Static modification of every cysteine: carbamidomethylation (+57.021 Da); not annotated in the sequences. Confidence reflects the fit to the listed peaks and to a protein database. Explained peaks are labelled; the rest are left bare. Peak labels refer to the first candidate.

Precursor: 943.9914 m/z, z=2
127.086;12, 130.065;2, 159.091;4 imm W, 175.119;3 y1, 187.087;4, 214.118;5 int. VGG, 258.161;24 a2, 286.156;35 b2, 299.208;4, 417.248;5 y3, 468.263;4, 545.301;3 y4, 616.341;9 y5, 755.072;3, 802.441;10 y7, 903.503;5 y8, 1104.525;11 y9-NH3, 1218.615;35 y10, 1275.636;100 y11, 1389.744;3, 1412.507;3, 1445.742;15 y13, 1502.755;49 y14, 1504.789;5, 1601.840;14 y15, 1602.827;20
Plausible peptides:
1) VWVGGLGPW(+31.99)TSVAQLER [90%]
PTMs: dioxidation on W9
Elemental formula: C86H131N23O25
Mass error: -0.2 ppm
Intensity explained: 84%
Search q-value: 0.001

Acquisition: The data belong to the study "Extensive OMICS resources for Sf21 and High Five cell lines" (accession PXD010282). Species listed for the study: Spodoptera frugiperda and Trichoplusia ni. Sample conditions: strain: High Five; material: cells; extract: tryptic peptides, high pH reversed-phase prefractionated; method: MaxQuant Andromeda peak list, HCD FTMS. The protease used was trypsin. Fragment peaks have been charge-reduced to 1+ wherever their charge could be determined.